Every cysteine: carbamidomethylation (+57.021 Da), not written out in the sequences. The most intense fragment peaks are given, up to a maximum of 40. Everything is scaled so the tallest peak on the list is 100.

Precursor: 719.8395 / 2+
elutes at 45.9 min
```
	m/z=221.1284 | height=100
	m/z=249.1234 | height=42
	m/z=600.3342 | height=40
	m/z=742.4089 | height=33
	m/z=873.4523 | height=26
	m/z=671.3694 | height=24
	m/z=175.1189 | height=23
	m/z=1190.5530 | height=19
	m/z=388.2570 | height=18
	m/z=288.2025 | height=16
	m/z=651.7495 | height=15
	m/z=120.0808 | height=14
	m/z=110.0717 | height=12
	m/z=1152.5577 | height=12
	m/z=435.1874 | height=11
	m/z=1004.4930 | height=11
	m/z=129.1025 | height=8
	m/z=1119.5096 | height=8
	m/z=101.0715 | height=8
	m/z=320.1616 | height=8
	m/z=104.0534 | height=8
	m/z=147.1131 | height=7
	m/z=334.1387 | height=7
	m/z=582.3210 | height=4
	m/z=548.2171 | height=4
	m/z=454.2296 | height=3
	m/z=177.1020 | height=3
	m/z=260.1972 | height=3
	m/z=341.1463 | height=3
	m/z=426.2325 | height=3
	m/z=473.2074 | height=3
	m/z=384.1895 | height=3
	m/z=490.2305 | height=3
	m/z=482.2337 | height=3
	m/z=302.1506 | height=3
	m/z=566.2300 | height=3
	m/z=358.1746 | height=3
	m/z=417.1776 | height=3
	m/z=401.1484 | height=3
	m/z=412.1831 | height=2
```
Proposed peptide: TFADMMAAPDGALK, almost certain
Modified residues: none
Molecular formula: C62H99N15O20S2
Theoretical neutral mass: 1437.6632 Da
Error: +0.9 ppm
Matched intensity: 79%
Bond coverage: 10 of 13
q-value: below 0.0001
Species: Caulobacter vibrioides
Fragment assignments:
```
	m/z=221.1284 | height=100 | id=a_2
	m/z=249.1234 | height=42 | id=b_2
	m/z=600.3342 | height=40 | id=y_6
	m/z=742.4089 | height=33 | id=y_8
	m/z=873.4523 | height=26 | id=y_9
	m/z=671.3694 | height=24 | id=y_7
	m/z=175.1189 | height=23 | id=?
	m/z=1190.5530 | height=19 | id=y_12
	m/z=388.2570 | height=18 | id=y_4
	m/z=288.2025 | height=16 | id=?
	m/z=651.7495 | height=15 | id=?
	m/z=120.0808 | height=14 | id=immonium F
	m/z=110.0717 | height=12 | id=?
	m/z=1152.5577 | height=12 | id=?
	m/z=435.1874 | height=11 | id=b_4
	m/z=1004.4930 | height=11 | id=y_10
	m/z=129.1025 | height=8 | id=y_1-H2O
	m/z=1119.5096 | height=8 | id=y_11
	m/z=101.0715 | height=8 | id=?
	m/z=320.1616 | height=8 | id=b_3
	m/z=104.0534 | height=8 | id=immonium M
	m/z=147.1131 | height=7 | id=y_1
	m/z=334.1387 | height=7 | id=FAD internal
	m/z=582.3210 | height=4 | id=y_6-H2O
	m/z=548.2171 | height=4 | id=b_5-H2O
	m/z=454.2296 | height=3 | id=PDGAL internal
	m/z=177.1020 | height=3 | id=?
	m/z=260.1972 | height=3 | id=y_2
	m/z=341.1463 | height=3 | id=APDG internal
	m/z=426.2325 | height=3 | id=?
	m/z=473.2074 | height=3 | id=?
	m/z=384.1895 | height=3 | id=?
	m/z=490.2305 | height=3 | id=?
	m/z=482.2337 | height=3 | id=?
	m/z=302.1506 | height=3 | id=b_3-H2O
	m/z=566.2300 | height=3 | id=b_5
	m/z=358.1746 | height=3 | id=?
	m/z=417.1776 | height=3 | id=b_4-H2O
	m/z=401.1484 | height=3 | id=?
	m/z=412.1831 | height=2 | id=?
```

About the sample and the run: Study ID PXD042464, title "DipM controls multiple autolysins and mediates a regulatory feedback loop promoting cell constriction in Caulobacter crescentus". Biological source: Caulobacter vibrioides. Sample conditions: strain: NA1000 derivative; material: cells; extract: anti-FLAG co-immunoprecipitation after formaldehyde crosslinking. Digestion enzyme: trypsin. Acquired on Q Exactive Plus with HCD.